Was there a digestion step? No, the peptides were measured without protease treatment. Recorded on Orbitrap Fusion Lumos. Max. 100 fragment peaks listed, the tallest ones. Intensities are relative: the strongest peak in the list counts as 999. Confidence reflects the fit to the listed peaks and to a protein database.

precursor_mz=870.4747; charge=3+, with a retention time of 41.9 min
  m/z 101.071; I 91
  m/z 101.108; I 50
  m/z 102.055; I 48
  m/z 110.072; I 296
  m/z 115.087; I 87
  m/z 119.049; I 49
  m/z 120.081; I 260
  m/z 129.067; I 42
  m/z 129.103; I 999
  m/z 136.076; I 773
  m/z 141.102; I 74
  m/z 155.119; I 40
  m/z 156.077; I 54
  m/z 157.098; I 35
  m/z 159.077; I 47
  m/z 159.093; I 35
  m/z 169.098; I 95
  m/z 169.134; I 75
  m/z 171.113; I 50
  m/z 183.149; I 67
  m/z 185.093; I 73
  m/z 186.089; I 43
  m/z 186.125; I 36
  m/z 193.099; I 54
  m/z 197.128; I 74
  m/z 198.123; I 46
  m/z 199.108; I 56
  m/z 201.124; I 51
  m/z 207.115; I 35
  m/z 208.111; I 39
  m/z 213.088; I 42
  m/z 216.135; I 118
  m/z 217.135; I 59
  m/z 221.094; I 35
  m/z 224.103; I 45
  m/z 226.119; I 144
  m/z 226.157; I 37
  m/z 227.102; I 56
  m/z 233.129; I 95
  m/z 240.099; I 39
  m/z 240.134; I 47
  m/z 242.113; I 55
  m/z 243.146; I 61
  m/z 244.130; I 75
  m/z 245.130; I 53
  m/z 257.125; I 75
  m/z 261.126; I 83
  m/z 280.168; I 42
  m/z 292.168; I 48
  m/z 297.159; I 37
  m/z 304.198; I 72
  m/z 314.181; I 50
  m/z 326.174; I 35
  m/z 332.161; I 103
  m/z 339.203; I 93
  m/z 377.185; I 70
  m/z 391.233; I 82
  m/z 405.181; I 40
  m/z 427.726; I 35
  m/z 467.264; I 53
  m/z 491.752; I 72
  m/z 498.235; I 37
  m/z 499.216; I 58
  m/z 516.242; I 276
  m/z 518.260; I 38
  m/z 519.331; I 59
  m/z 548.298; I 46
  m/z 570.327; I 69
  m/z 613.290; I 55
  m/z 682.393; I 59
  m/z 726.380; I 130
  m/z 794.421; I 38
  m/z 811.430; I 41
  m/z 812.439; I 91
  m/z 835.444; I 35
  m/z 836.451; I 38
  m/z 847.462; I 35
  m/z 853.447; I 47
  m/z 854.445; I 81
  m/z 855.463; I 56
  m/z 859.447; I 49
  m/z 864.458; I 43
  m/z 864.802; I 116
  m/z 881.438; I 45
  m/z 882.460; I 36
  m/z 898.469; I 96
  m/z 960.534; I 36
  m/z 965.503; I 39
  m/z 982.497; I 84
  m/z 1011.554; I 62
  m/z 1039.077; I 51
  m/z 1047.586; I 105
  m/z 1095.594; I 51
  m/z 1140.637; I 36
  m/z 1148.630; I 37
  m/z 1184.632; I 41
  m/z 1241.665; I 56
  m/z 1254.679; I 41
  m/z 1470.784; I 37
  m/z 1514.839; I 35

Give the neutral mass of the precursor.
Evaluating 3 × (m/z − 1.00728) gives 2608.402 Da.

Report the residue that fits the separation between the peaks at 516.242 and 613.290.
Subtraction gives 97.048, which matches the residue mass of proline (P) (97.053).

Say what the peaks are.
304.198 is y_3, 391.233 is y_4, 519.331 is y_5, 682.393 is y_6, 811.430 is y_7, 898.469 is y_8, 1011.554 is y_9, 570.327 is y_10²⁺, 1254.679 is y_11, 1514.839 is y_13, 1047.586 is y_18²⁺, 1148.630 is y_20²⁺, 243.146 is b_2, 314.181 is b_3, 516.242 is b_5, 613.290 is b_6, 726.380 is b_7, 854.445 is b_8, 427.726 is b_8²⁺, 982.497 is b_9, 491.752 is b_9²⁺, 1095.594 is b_10, 548.298 is b_10²⁺, 1470.784 is b_13, 794.421 is y_7-NH3, 881.438 is y_8-NH3, 1039.077 is y_18-NH3²⁺, 226.119 is b_2-NH3, 297.159 is b_3-NH3, 498.235 is b_5-H2O, 499.216 is b_5-NH3, 847.462 is b_15-H2O²⁺, 101.108 is a_1, 864.458 is precursor-H2O³⁺, 864.802 is precursor-NH3³⁺, 159.077 is internal AS, 185.093 is internal DP-CO, 186.089 is internal NA, 201.124 is internal LS, 213.088 is internal DP, 216.135 is internal KS, 244.130 is internal DK, 257.125 is internal QQ, 292.168 is internal YK, 326.174 is internal DPI, 339.203 is internal PIQ, 467.264 is internal PIQQ, 101.071 is Imm-Q, 102.055 is Imm-E, 120.081 is Imm-F, 136.076 is Imm-Y

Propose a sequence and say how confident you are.
KNASDPIQQLFLDKLSEYKSKSA-(amid)
How sure: probable, 90%
Lower-ranked matches: none

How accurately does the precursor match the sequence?
theoretical_mz=870.4693; error=+6.2 ppm.

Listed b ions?
b2, b3, b5, b6, b7, b8, b9, b10 and b13.